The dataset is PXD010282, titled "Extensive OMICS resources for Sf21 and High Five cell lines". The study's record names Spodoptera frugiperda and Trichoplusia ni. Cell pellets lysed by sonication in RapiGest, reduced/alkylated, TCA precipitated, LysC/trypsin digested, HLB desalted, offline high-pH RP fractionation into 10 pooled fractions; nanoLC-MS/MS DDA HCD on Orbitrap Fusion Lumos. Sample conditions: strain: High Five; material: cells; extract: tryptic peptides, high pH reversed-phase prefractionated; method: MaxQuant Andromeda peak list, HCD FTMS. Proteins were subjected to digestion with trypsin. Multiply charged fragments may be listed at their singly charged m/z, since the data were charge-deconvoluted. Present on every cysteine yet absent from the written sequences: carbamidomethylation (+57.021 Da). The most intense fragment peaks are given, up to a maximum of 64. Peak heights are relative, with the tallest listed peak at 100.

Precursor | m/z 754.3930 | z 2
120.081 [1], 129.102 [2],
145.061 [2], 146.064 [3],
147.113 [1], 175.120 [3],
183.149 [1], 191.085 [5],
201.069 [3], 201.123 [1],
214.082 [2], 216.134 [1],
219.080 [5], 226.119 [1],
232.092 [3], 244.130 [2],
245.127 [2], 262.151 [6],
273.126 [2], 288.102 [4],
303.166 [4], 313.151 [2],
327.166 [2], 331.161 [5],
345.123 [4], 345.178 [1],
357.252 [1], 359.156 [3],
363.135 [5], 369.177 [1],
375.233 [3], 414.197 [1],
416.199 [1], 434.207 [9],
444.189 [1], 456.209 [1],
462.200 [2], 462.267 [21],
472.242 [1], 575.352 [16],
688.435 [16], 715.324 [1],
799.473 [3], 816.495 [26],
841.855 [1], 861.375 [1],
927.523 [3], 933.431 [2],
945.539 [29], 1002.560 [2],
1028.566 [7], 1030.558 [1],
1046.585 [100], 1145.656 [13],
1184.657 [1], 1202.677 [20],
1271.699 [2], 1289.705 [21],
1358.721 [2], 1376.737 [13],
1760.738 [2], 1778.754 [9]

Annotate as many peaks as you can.
y1 +R 175.12; y2 +S 262.15; y3 +I 375.23; y4 +S 462.27; y5 +L 575.35; y6 +L 688.44; y7 +Q 816.50; y8 +E 945.54; y9 +T 1046.59; y10 +V 1145.66; y11 +G 1202.68; y12 +S 1289.71; y13 +S 1376.74; b2 +MS 219.08; b4 +SG 363.14; b5 +V 462.20; b9 933.43; y2-NH3 245.13; y7-NH3 799.47; y8-H2O 927.52; y9-H2O 1028.57; y11-H2O 1184.66; y12-H2O 1271.70; y13-H2O 1358.72; b2-H2O 201.07; b3-H2O 288.10; b4-H2O 345.12; b5-H2O 444.19; a2 191.09; a5 434.21; SG internal 145.06; VT internal 201.12; SSG-H2O internal 214.08; SGV-H2O internal 226.12; SSG internal 232.09; SGV internal 244.13; SSGV internal 331.16; SGVT internal 345.18; TEQ internal 359.16; TEQL internal 472.24

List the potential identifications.
MSSGVTEQLLSISR
Confidence: 0.99
Competing matches: nothing close

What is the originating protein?
SFRICE_003950 (LOC118266917, A0A2H1WK56, Spodoptera frugiperda), residues 155 to 168 (shared; other genes: 1).